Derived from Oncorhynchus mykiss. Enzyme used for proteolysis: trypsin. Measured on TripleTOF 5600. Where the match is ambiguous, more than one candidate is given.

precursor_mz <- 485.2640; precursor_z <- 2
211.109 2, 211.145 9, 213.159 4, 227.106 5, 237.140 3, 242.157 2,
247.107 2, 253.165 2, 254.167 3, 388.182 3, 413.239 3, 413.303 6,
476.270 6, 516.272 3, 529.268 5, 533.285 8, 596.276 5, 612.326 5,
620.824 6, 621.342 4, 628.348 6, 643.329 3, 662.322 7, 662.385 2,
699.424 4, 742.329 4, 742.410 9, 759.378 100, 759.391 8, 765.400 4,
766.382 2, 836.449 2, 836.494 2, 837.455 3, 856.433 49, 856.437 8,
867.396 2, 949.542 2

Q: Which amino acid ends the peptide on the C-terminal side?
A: Residue: arginine (R).

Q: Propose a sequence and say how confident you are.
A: IPPEMLNR (confidence 95%)

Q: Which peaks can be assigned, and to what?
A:
b2	211.15
y4	533.29
y5	662.32
y6	759.38
y7	856.43

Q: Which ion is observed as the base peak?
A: m/z 759.378: y6, the last 6 residues (PEMLNR), charge 1+.